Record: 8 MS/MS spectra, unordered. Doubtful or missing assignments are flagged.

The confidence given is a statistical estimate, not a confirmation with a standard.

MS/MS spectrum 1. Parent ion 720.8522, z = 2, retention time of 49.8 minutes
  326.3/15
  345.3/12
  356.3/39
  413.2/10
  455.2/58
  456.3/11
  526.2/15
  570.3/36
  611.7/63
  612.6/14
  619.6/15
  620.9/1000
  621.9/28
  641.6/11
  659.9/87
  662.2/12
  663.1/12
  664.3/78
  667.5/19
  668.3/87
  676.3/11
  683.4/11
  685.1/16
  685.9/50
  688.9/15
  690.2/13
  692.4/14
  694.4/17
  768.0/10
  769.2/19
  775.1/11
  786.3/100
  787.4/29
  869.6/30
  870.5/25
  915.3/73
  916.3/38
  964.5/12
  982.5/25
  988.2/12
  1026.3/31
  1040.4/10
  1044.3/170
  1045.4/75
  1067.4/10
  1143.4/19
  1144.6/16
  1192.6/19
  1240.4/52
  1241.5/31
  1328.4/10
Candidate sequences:
1. ISPVEESEDVSNK[+8.0142] 0.99
Fragment matches:
mz,ion
356.3,y(3)
455.2,y(4)
570.3,y(5)
786.3,y(7)
915.3,y(8)
1044.3,y(9)
1240.4,y(11)
620.9,y(11)++
664.3,y(12)++
1026.3,y(9)-H2O
611.7,y(11)-H2O++
456.3,y(4) isotope
787.4,y(7) isotope
916.3,y(8) isotope
1045.4,y(9) isotope
1241.5,y(11) isotope

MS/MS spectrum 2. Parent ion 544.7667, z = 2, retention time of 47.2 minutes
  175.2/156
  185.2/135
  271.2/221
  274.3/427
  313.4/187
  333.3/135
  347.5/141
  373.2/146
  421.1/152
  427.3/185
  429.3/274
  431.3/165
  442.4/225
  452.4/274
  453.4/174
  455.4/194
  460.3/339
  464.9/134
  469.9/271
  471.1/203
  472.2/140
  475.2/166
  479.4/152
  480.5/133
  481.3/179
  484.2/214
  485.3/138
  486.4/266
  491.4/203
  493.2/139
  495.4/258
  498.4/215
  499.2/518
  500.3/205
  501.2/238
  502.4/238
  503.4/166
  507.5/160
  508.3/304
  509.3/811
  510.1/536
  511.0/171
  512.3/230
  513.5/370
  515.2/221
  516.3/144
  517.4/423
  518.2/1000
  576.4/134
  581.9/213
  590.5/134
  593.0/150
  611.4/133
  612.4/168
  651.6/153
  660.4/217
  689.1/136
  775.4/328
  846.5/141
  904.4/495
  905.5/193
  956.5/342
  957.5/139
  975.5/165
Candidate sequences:
1. LAEDEAFQR[+10.0083] 0.85
Fragment matches:
mz,ion
313.4,y(2)
460.3,y(3)
660.4,y(5)
775.4,y(6)
904.4,y(7)
975.5,y(8)
429.3,b(4)
611.4,b(6)-H2O
185.2,y(1) or b(2)
905.5,y(7) isotope

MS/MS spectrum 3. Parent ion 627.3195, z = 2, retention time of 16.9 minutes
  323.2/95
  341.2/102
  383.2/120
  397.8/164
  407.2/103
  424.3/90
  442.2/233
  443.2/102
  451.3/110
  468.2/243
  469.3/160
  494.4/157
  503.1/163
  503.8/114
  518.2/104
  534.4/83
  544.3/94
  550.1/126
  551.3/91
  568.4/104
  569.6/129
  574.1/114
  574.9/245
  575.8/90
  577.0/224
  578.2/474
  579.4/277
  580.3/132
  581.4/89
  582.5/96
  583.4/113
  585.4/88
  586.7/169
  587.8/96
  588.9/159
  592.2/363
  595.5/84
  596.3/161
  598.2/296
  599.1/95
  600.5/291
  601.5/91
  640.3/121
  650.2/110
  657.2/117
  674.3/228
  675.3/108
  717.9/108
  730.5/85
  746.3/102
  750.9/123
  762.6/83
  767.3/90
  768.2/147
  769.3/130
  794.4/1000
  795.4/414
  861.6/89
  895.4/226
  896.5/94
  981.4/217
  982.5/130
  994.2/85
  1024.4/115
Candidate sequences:
1. ETQTPVM[+15.9949]AQPK[+8.0142] 0.55
Fragment matches:
mz,ion
451.3,y(4)
598.2,y(5)
794.4,y(7)
397.8,y(7)++
895.4,y(8)
341.2,b(3)-H2O
442.2,b(4)-H2O
599.1,y(5) isotope
795.4,y(7) isotope
896.5,y(8) isotope

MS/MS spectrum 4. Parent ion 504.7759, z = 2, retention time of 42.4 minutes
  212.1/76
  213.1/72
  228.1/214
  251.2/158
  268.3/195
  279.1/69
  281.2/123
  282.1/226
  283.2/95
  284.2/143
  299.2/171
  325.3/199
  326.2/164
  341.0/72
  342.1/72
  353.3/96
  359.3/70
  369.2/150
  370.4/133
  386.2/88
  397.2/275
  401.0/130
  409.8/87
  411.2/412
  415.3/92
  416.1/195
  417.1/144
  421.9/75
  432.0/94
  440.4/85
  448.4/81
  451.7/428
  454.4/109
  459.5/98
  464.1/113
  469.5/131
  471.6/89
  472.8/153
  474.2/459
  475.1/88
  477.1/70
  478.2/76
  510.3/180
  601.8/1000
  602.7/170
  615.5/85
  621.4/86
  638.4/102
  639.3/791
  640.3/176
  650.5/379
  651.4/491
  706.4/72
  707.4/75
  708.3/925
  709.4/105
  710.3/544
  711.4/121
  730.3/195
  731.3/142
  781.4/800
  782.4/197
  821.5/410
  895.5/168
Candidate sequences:
1. INAAEIESR[+6.0201] 0.99
Fragment matches:
mz,ion
268.3,y(2)
397.2,y(3)
510.3,y(4)
639.3,y(5)
710.3,y(6)
781.4,y(7)
895.5,y(8)
448.4,y(8)++
228.1,b(2)
299.2,b(3)
281.2,b(3)-H2O
282.1,b(3)-NH3
353.3,b(4)-NH3
640.3,y(5) isotope
711.4,y(6) isotope
782.4,y(7) isotope

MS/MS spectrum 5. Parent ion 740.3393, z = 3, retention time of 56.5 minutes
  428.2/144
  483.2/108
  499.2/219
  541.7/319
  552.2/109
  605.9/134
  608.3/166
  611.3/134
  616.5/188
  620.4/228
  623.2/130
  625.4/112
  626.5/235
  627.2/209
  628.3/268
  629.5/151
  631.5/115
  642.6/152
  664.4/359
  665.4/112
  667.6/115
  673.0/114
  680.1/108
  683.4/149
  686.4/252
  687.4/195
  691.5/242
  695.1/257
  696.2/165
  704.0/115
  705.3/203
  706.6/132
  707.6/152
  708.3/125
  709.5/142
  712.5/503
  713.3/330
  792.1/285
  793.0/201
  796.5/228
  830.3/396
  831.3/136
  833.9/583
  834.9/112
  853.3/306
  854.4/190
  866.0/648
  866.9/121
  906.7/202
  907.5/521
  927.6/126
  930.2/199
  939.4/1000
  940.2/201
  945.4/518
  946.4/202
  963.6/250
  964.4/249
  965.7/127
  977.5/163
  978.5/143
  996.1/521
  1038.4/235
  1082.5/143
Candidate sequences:
1. EVIFM[+15.9949]SDK[+8.0142]YHDSDEATAAR[+10.0083] 0.99
Fragment matches:
mz,ion
428.2,y(4)
499.2,y(5)
628.3,y(6)
830.3,y(8)
945.4,y(9)
1082.5,y(10)
541.7,y(10)++
623.2,y(11)++
691.5,y(12)++
866.0,y(15)++
939.4,y(16)++
996.1,y(17)++
664.4,y(17)+++
796.5,b(13)++
611.3,y(6)-NH3
705.3,b(6)-H2O
831.3,y(8) isotope
946.4,y(9) isotope

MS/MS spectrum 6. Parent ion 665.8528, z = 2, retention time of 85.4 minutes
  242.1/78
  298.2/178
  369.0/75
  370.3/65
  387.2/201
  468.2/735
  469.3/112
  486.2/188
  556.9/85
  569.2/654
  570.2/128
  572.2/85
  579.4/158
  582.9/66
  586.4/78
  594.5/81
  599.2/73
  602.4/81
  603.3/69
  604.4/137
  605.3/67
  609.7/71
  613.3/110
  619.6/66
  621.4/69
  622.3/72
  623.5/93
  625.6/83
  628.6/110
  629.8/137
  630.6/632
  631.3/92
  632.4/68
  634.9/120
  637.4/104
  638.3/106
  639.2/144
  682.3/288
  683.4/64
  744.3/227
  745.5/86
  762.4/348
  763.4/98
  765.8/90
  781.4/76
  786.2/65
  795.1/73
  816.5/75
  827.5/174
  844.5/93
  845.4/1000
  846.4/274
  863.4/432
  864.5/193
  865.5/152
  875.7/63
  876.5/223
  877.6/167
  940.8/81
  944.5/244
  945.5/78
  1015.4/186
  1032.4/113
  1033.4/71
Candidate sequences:
1. DTVAVYLTPESK[+8.0142] 0.99
Fragment matches:
mz,ion
242.1,y(2)
468.2,y(4)
569.2,y(5)
682.3,y(6)
845.4,y(7)
944.5,y(8)
1015.4,y(9)
387.2,b(4)
486.2,b(5)
762.4,b(7)
863.4,b(8)
599.2,y(11)-H2O++
369.0,b(4)-H2O
744.3,b(7)-H2O
469.3,y(4) isotope
570.2,y(5) isotope
683.4,y(6) isotope
763.4,b(7) isotope
846.4,y(7) isotope
864.5,b(8) isotope
945.5,y(8) isotope

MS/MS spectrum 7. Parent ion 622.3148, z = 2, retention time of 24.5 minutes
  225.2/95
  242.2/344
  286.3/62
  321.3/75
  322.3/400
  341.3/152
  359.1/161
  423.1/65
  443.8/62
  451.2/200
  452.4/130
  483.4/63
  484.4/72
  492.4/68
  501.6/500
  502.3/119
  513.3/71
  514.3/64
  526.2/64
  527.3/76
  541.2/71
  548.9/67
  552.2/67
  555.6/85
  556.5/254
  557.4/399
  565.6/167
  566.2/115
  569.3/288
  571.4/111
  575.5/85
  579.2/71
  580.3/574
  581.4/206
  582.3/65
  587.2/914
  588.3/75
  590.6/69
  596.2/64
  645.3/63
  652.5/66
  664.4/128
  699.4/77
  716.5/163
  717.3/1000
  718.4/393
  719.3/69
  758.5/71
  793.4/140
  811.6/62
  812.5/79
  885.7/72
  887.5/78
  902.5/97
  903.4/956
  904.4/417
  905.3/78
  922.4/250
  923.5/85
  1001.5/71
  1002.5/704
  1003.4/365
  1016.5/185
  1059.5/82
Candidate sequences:
1. IQVWHEEHR[+10.0083] 0.99
Fragment matches:
mz,ion
322.3,y(2)
451.2,y(3)
580.3,y(4)
717.3,y(5)
359.1,y(5)++
903.4,y(6)
1002.5,y(7)
501.6,y(7)++
566.2,y(8)++
242.2,b(2)
341.3,b(3)
527.3,b(4)
664.4,b(5)
793.4,b(6)
922.4,b(7)
1059.5,b(8)
699.4,y(5)-H2O
225.2,b(2)-NH3
581.4,y(4) isotope
718.4,y(5) isotope
904.4,y(6) isotope
923.5,b(7) isotope
1003.4,y(7) isotope

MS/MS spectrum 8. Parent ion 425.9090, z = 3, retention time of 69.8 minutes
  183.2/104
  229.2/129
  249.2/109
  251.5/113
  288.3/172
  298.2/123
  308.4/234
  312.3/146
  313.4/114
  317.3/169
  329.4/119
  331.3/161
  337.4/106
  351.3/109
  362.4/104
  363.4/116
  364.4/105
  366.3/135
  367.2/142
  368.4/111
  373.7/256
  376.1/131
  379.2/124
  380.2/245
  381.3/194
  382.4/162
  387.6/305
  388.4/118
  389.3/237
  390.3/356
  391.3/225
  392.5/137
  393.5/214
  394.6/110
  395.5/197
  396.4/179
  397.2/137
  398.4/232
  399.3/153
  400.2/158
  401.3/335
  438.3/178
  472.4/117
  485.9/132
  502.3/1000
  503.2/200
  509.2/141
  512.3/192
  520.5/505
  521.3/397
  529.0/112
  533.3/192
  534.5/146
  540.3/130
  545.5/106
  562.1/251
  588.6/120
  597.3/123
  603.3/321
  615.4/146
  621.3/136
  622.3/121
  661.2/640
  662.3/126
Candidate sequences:
1. DAEDALQK[+4.0251]LHK[+4.0251] 0.50
2. M[+15.9949]REEVITLIR 0.15
Fragment matches under the best match:
mz,ion
288.3,y(2)
401.3,y(3)
533.3,y(4)
661.2,y(5)
331.3,y(5)++
545.5,y(9)++
502.3,b(5)
615.4,b(6)
308.4,b(6)++
438.3,b(8)++
387.6,y(6)++ or y(10)+++
503.2,b(5) isotope
662.3,y(5) isotope

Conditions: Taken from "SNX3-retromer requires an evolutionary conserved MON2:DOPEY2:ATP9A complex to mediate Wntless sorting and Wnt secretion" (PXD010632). The sample material stems from Homo sapiens. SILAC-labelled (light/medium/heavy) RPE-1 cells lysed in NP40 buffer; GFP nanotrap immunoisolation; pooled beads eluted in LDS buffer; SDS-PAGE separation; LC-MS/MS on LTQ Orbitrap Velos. Sample details: strain: RPE-1; material: cell lysate; extract: GFP nanotrap immunoprecipitation; silac channels: GFP (light), GFP-SNX3 (medium), GFP-SNX12 (heavy). Protein cleavage by trypsin. The peptide ions were fragmented by CID; the mass spectrometer was LTQ Orbitrap Velos. MS2 resolution: low (0.5 m/z tolerance).